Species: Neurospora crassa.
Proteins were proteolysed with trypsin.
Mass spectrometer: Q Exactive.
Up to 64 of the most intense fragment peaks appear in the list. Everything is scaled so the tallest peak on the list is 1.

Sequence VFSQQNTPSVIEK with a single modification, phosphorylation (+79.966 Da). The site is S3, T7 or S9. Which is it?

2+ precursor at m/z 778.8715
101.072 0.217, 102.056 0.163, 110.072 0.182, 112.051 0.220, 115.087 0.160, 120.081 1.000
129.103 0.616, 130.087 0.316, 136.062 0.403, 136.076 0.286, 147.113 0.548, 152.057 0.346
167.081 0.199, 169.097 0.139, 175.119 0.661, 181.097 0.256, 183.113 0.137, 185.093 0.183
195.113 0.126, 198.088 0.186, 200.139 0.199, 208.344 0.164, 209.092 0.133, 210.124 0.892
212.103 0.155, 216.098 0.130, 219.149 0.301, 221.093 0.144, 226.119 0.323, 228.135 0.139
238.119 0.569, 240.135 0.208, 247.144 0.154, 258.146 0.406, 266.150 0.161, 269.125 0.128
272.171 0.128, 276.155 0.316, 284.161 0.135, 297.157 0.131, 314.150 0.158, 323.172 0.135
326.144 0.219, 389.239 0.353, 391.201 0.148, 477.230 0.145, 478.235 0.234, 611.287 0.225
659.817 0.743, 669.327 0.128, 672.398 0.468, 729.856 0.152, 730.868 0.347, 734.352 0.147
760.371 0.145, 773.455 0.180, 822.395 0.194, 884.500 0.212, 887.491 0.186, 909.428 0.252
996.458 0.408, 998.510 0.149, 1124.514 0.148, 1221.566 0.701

Site assignment: S3 (VFS(+79.97)QQNTPSVIEK). S3, not T7, is consistent with y7 at 773.455 and y8 at 887.491. S3 fits y6 at 672.398, y7 at 773.455 and y8 at 887.491; the alternative, S9, fails to.

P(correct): 98%
Marked peaks:
- immonium Q, 101.072
- immonium E, 102.056
- immonium F, 120.081
- y1-H2O, 129.103
- y1-NH3, 130.087
- y1, 147.113
- a2, 219.149
- b2, 247.144
- y2-H2O, 258.146
- int(PSV-H2O), 266.150
- y2, 276.155
- int(PSV), 284.161
- y3, 389.239
- y6, 672.398
- y7, 773.455
- y8, 887.491
- y9-NH3, 998.510